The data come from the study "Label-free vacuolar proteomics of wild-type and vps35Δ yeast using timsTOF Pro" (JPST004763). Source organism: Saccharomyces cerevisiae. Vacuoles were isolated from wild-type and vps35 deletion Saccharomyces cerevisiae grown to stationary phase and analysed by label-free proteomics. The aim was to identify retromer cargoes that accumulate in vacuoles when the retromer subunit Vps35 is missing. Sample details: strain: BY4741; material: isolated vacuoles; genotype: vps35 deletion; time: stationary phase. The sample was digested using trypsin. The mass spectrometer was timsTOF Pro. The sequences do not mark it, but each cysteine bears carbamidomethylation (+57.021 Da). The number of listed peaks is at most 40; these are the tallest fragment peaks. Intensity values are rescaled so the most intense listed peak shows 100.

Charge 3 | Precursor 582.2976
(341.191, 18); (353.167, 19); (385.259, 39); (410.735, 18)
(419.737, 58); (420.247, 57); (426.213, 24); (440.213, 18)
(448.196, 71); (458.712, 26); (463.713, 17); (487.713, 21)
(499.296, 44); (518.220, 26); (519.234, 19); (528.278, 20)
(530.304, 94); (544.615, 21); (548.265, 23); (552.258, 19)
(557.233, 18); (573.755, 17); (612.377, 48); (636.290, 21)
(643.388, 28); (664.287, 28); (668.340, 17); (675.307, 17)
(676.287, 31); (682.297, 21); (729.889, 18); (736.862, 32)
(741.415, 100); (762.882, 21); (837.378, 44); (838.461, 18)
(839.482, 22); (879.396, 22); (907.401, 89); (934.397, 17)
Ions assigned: y3 385.26 | y7-H2O^2 410.74 | y7^2 419.74 | b3 448.20 | y4 499.30 | internal FHSF 519.23 | y5 612.38 | b5-H2O 664.29 | b5 682.30 | y6 741.42 | y7 838.46 | b8 907.40
Sequences that fit:
1. YFHSFPGAPELNPLR (confidence 0.99)
Modified residues: none
Molecular formula: C83H117N21O21
Monoisotopic mass: 1743.8733 Da
Precursor mass error: -1.3 ppm
Share of listed intensity explained: 43%
Bonds covered: 7 of 14
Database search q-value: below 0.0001
From protein: Transcriptional regulatory protein DEP1 (DEP1, P31385)
Residues: 378-392
Observed mass: 1743.871 Da